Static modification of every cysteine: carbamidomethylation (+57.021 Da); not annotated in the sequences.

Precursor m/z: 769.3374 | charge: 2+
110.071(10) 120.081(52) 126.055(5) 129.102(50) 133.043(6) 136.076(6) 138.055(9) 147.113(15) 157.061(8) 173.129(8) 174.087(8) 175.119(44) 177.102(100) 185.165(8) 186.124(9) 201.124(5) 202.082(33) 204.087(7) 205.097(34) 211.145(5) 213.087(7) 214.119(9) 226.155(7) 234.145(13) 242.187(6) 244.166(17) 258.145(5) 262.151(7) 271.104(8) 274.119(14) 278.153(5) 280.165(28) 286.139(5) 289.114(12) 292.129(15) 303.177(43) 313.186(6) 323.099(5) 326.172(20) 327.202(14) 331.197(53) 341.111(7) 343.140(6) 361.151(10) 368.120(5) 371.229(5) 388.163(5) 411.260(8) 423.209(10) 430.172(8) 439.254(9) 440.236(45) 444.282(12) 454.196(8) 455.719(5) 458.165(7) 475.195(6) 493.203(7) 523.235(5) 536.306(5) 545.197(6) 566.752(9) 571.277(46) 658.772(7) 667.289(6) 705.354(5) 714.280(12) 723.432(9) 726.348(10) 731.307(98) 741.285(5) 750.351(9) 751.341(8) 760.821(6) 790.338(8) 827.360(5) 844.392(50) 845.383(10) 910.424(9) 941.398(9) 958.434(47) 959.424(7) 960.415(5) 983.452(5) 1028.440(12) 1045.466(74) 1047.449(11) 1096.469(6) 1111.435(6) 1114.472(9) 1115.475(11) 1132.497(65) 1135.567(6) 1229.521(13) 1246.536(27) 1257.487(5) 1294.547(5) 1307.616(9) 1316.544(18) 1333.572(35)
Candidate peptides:
* GFSNSSNLCMHQR: 0.99
Modifications: only the fixed ones; Error: +2.6 ppm; Explained intensity: 63%; Cleavages seen: 11 of 12; Neutral mass: 1536.660 Da; Residues whose order the peaks leave open: G1-F2
Assignments: 177.102 is a2+ | 731.307 is y5+ | 1045.466 is y8+ | 1132.497 is y9+ | 120.081 is immonium F | 844.392 is y6+ | 958.434 is y7+ | 571.277 is y4+ | 440.236 is y3+ | 175.119 is y1+ | 303.177 is y2+ | 1333.572 is y11+ | 205.097 is b2+ | 202.082 is internal-SN | 1246.536 is y10+ | 1316.544 is y11-NH3+ | 292.129 is b3+ | 274.119 is b3-H2O+ | 1229.521 is y10-NH3+ | 1028.440 is y8-NH3+ | 714.280 is y5-NH3+ | 289.114 is internal-SNS | 1115.475 is y9-NH3+ | 110.071 is immonium H | 423.209 is y3-NH3+ | 566.752 is y9++ | 174.087 is internal-SN-CO | 271.104 is internal-SNS-H2O | 790.338 is b8-NH3+ | 658.772 is y11-NH3++ | 493.203 is b5+ | 133.043 is immonium C(cam) | 760.821 is prec-NH3++ | 667.289 is y11++ | 475.195 is b5-H2O+ | 523.235 is y8++ | 388.163 is b4-H2O+ | 827.360 is y6-NH3+

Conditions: The sample comes from Homo sapiens. Conditions of this sample: clinical group: histologically normal; time: adult; material: retina; extract: basic reversed-phase peptide fractionation; method: basic reversed-phase fractionation, LTQ Orbitrap Elite; fraction: 07. Proteins were subjected to digestion with trypsin. Fragmentation method: HCD.